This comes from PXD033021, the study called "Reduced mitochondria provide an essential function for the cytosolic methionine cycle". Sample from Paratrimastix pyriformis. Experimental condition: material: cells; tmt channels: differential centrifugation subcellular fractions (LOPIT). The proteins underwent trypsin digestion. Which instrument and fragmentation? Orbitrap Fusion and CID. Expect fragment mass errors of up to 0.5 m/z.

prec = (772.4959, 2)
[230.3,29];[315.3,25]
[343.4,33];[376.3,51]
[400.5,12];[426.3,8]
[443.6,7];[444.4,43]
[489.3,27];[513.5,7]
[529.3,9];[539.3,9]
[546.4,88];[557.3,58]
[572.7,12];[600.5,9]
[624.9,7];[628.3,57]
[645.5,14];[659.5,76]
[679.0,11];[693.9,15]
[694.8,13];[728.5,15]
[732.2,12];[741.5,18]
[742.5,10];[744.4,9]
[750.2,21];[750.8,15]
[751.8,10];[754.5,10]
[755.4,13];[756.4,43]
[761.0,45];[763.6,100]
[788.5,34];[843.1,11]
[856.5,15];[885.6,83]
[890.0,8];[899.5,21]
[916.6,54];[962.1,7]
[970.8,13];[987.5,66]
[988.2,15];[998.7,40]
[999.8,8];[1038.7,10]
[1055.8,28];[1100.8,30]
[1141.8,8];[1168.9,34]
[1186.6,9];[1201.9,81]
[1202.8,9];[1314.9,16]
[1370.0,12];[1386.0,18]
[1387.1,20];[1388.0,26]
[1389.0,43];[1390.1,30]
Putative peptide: (tmt)-LTLAQELGLK(tmt) [99%]
Elemental formula: C65[13C]8H128N14[15N]2O19
Calculated mass: 1542.9751 Da
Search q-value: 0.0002
From protein: 3'-5' exonuclease (PAPYR_11504, A0ABQ8U986)
Organism: Paratrimastix pyriformis
Measured neutral mass: 1542.977 Da
Stretches of unproven order: none
What each peak is: a1 315.3, b1 343.4, y1 376.3, b2-H2O 426.3, b2 444.4, y2 489.3, a3 or y3-NH3 529.3, b3-H2O 539.3, y3 546.4, b3 557.3, a4 600.5, b4 628.3, y4 659.5, a5 728.5, b5 756.4, p-H2O(2+) 763.6, y5 788.5, b6 885.6, y6-NH3 899.5, y6 916.6, y7 987.5, b7 998.7, b7 M+1 999.8, b8-NH3 1038.7, b8 1055.8, y8 1100.8, b9 1168.9, y9 1201.9, y9 M+1 1202.8